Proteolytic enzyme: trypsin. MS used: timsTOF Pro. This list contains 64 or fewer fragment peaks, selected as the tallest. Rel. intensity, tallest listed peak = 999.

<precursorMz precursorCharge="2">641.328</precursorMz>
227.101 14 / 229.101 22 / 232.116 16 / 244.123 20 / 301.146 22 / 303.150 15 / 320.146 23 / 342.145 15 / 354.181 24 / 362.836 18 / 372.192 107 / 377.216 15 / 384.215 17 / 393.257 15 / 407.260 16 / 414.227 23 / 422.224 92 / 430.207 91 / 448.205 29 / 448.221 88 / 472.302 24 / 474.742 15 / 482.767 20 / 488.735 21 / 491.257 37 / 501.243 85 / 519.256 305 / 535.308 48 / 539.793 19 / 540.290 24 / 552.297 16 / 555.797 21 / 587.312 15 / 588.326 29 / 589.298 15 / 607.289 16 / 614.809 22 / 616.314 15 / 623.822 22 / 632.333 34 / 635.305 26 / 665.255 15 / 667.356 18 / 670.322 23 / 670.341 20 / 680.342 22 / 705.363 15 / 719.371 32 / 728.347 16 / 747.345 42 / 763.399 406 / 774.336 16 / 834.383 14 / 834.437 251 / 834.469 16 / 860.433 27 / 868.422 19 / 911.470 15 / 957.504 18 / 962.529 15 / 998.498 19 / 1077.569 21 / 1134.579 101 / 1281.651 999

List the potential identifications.
FGDKAPMISSTK (0.99)

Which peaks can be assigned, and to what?
  422.224 y(4)
  535.308 y(5)
  763.399 y(7)
  834.437 y(8)
  962.529 y(9)
  1077.569 y(10)
  1134.579 y(11)
  448.221 b(4)
  519.256 b(5)
  616.314 b(6)
  747.345 b(7)
  860.433 b(8)
  430.207 b(4)-H2O
  501.243 b(5)-H2O
  491.257 a(5)
  632.333 precursor-H2O 2+
  1281.651 precursor
  229.101 internal-PM

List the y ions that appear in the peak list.
y4, y5, y7, y8, y9, y10 and y11.

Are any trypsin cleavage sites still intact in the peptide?
1 found, after K4.

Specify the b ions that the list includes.
b4, b5, b6, b7 and b8.